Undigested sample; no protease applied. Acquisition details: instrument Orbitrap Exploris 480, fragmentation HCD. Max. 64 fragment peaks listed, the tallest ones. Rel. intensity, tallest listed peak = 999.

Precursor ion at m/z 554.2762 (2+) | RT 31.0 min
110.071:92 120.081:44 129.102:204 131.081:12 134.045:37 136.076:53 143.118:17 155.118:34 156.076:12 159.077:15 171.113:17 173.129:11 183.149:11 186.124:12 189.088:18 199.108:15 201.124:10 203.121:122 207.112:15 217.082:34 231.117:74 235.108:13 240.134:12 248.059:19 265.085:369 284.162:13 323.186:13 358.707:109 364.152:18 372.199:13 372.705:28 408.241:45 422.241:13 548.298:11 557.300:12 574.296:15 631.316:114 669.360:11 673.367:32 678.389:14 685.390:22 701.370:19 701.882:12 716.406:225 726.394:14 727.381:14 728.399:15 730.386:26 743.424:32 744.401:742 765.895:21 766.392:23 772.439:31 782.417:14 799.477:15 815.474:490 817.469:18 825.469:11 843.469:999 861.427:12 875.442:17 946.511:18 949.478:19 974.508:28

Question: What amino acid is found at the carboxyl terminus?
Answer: That is aspartate (D).

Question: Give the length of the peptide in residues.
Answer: It contains 11 residues.

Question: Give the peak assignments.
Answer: {"134.05": "y1", "265.09": "y2", "364.15": "y3", "949.48": "y9", "159.08": "b2", "372.20": "b4", "574.30": "b6", "631.32": "b7", "744.40": "b8", "372.71": "b8++", "843.47": "b9", "422.24": "b9++", "974.51": "b10", "726.39": "b8-H2O", "131.08": "a2", "716.41": "a8", "815.47": "a9", "946.51": "a10", "143.12": "int GI-CO", "171.11": "int GI", "203.12": "int VM-CO", "231.12": "int VM"}

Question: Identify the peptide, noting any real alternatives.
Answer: ASGRTTGIVMD [0.99]

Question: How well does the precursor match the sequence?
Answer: The expected m/z is 554.2768, making the error -1.0 ppm.